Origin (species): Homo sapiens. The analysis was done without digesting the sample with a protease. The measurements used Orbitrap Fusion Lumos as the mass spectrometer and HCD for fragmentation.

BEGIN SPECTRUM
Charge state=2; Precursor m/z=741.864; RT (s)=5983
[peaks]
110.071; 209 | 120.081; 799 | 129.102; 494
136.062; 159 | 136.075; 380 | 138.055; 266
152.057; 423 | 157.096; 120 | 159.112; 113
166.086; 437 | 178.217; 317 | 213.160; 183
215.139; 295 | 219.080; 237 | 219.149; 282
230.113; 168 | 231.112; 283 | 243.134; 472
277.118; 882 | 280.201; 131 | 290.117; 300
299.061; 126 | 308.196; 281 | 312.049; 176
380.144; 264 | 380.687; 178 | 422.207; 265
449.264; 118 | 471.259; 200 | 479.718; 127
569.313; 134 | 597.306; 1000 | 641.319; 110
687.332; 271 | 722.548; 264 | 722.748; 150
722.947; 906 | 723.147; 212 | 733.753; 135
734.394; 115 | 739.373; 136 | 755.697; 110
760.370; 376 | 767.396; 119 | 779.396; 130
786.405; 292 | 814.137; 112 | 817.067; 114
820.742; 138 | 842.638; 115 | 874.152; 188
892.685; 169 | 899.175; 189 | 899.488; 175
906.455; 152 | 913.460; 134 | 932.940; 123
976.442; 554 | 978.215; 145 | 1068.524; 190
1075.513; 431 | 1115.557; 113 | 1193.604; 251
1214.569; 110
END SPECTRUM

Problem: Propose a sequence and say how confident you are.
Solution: AM[Oxidation]APPIYTDVLEF
Probability correct: 99%
Other candidates: none

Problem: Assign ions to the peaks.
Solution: y1+ 166.086 | y10+ 1193.604 | b2+ 219.080 | b3+ 290.117 | b6+ 597.306 | b7+ 760.370 | b9+ 976.442 | b10+ 1075.513 | y2-H2O+ 277.118 | a6+ 569.313 | internal PPI 308.196 | internal YTD 380.144 | internal PPIY 471.259 | internal PPIYTD 687.332 | immonium F 120.081 | immonium Y 136.075

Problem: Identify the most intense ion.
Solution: m/z: 597.306 | Ion: b6+ | Description: the first 6 residues (AMAPPI), charge 1+